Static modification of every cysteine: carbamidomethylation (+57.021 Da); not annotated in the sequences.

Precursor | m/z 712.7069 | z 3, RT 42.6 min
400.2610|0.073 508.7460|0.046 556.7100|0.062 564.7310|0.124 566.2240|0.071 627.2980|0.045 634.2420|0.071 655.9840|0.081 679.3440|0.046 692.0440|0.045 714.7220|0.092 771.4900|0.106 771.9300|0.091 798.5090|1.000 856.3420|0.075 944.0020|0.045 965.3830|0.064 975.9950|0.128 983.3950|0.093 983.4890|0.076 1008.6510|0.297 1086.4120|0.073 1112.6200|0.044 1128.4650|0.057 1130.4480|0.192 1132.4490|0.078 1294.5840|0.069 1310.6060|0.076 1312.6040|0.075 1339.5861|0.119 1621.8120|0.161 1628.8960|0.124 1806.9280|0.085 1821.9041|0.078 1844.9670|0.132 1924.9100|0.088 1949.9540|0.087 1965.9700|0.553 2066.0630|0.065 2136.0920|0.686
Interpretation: AVSGTVSDNAGM[Oxidation]PLPGVSVLVK with a sodium ion in place of a proton (+21.982 Da) (unlocalised)
How sure: low, 40%
Measured neutral mass: 2135.099 Da
Interpreted peaks:
m/z 798.5090: y8
m/z 2136.0920: precursor
m/z 1965.9700: y20
m/z 1008.6510: y10
m/z 1621.8120: y16
m/z 1821.9041: y18
m/z 983.4890: y20 2+
m/z 1128.4650: b12

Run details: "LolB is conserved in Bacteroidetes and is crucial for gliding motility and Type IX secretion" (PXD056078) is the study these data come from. Source organism: Flavobacterium johnsoniae. Digestion protease: trypsin. Data were collected on timsTOF Pro.